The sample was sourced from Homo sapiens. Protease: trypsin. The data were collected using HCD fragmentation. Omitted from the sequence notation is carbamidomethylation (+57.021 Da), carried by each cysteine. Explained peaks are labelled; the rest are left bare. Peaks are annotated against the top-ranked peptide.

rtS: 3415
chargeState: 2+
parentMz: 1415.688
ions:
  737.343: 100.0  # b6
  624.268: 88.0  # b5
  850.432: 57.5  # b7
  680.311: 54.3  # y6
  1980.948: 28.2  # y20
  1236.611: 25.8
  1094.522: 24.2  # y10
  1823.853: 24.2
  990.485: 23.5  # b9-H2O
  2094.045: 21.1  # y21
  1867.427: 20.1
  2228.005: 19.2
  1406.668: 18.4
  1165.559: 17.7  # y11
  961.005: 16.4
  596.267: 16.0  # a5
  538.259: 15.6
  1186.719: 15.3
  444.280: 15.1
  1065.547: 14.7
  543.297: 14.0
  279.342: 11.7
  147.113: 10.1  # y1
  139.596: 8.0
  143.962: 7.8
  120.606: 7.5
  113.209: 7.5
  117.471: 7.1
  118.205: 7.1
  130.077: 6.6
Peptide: DLEEHIISAGLADMVAAAETITTDSEK
P(correct): 90%
Elemental formula: C119H196N30O47S
Explained intensity: 63%
Backbone bonds with an ion: 7 of 26
Protein match: Cullin-5 (CUL5, Q93034)
Location: 313-339
Taxon: Homo sapiens
Order taken from the database: D1-H5, S8-A16, A18-I21, T22-E26